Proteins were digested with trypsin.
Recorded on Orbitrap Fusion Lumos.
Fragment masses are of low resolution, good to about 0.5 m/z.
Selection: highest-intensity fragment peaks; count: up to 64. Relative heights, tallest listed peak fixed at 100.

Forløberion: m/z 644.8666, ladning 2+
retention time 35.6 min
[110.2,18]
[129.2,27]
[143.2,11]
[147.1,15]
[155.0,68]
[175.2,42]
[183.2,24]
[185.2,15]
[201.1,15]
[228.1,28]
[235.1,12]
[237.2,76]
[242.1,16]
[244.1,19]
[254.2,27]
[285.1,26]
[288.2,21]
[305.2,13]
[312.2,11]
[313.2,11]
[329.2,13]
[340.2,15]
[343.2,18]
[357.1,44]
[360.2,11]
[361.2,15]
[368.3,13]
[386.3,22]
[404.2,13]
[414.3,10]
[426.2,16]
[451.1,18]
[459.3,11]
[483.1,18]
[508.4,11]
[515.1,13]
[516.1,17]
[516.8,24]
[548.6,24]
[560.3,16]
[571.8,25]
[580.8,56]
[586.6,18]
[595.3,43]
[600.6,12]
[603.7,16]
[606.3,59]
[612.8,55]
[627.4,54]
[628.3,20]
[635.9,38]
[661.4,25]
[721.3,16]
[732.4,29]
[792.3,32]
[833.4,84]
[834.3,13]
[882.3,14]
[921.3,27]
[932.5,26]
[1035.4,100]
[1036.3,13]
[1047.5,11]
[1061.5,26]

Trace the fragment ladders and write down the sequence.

The 2+ precursor at m/z 644.8666 corresponds to a neutral mass of 1287.719 Da.

y fragments, read from the C-terminus, starting with one water and one proton (19.018):
y1 175.2: +156.2 = R
y2 360.2: +185.0 = K(+57.02)
y3 459.3: +99.1 = V
y4 560.3: +101.0 = T
y5 661.4: +101.1 = T
y6 732.4: +71.0 = A
y7 833.4: +101.0 = T
y8 932.5: +99.1 = V
y9 1061.5: +129.0 = E
Remainder from the last y ion to MH+: 227.2 = a mass that would fit A + R, or K/Q + V, or L/I + N

b ladder (N-terminus first), start = proton (1.007):
b2 228.1: +227.1 = a mass that would fit A + R, or K/Q + V, or L/I + N
b3 357.1: +129.0 = E

Sequence with mass gaps: <227.1>EVTATTVK(+57.02)R.

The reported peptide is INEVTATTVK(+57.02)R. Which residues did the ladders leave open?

227.1 = IN (calculated 227.127)
The peptide's calculated mass is 1287.715 Da.

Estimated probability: 0.90
Ions assigned: 833.4 -> y7; 357.1 -> b3; 175.2 -> y1; 635.9 -> precursor-H2O^2; 732.4 -> y6; 228.1 -> b2; 932.5 -> y8; 1061.5 -> y9; 661.4 -> y5; 560.3 -> y4; 340.2 -> b3-NH3; 834.3 -> y7 iso1; 360.2 -> y2; 459.3 -> y3